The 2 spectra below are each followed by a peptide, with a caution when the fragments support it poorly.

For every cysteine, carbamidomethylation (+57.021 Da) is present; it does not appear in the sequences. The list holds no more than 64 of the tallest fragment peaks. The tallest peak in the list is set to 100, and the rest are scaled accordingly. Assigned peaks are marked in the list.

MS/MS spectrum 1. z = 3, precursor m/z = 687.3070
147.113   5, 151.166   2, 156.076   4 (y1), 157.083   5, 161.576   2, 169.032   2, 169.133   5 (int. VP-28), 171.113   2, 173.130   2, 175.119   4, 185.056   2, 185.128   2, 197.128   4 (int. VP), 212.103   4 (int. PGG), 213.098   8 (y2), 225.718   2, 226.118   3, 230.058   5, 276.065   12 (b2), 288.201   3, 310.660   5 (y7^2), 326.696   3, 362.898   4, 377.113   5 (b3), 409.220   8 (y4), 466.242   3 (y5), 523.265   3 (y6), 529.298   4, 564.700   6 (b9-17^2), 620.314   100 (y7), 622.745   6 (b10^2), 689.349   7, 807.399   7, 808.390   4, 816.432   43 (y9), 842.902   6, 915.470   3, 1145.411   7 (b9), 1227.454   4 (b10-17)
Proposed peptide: CDTCSQQHQVPVPGGPVGH
Estimated probability: 0.99

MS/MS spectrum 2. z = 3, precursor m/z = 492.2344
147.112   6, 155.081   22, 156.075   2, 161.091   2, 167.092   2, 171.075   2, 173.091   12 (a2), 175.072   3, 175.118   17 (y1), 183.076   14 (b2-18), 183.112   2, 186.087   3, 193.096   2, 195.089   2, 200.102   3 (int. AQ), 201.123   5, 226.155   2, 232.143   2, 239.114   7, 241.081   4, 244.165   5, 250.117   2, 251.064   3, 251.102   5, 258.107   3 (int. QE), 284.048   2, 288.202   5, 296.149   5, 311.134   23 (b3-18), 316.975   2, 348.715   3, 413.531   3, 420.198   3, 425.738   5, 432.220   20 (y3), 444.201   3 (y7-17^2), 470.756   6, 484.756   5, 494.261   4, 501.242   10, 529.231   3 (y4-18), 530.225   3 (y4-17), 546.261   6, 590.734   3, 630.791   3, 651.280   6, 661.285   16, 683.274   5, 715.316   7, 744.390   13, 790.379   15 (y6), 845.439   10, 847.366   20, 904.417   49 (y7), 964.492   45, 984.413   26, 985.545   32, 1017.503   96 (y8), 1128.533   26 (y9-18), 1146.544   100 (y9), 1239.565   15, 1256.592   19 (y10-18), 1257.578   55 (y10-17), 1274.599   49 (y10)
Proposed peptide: EAQELNSRN[Deamidated]QER
Estimated probability: 0.60
Also possible: EAQELNSR[Deamidated]NQER 0.15; EAQELN[Deamidated]SRNQER 0.10
Localization is not certain.

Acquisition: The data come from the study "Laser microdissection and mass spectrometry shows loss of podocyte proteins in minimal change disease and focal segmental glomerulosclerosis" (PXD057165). Origin (species): Homo sapiens. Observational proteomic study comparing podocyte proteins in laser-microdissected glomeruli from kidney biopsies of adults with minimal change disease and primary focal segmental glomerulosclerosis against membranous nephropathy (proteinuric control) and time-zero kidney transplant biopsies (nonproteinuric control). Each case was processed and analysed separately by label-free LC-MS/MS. FFPE kidney sections on PEN slides, deparaffinized; glomeruli laser-microdissected; proteins extracted by heating at 98°C in Tris/zwittergent, reduced with TCEP, alkylated with iodoacetamide, digested with trypsin/LysC; label-free LC-MS/MS on Q Exactive. Sample details: material: kidney glomeruli (laser-microdissected, FFPE biopsy); clinical group: control (time zero kidney transplant). Digest: trypsin. The instrument was Q Exactive.